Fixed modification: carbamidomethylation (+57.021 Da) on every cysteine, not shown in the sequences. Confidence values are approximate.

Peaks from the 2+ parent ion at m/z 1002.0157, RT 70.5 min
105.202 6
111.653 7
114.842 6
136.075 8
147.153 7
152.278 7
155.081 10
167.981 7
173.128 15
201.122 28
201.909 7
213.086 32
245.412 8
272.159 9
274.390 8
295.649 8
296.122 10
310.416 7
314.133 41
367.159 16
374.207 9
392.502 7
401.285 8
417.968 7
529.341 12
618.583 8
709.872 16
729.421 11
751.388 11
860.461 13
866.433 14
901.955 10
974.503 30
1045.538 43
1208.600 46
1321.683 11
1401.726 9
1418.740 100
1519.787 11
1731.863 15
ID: SIAPDTPLYANMAEQIIR
Assignment confidence: almost certain, 99%
PTMs: none | Chemical formula: C88H143N23O28S | Calculated monoisotopic mass: 2002.0194 Da | Precursor error: -1.3 ppm | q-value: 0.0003 | Order not fixed by the main ion series: S1-I2, P4-D5, A13-E14, I16-R18
Assignments:
mz,ion
401.285,y3
529.341,y4
729.421,y6
860.461,y7
974.503,y8
1045.538,y9
1208.600,y10
1321.683,y11
1418.740,y12
709.872,y12 2+
1519.787,y13
1731.863,y15
866.433,y15 2+
901.955,y16 2+
201.122,b2
272.159,b3
751.388,y13-H2O 2+
173.128,a2
213.086,PD internal
296.122,PDT-H2O internal
314.133,PDT internal
374.207,PLY internal
136.075,imm Y

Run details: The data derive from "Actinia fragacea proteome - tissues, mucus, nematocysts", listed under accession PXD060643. The biological material was derived from Actinia fragacea. Sample conditions: extract: SDT buffer protein extract, trypsin digest. Protein digestion was performed with trypsin. Which instrument? Q Exactive HF.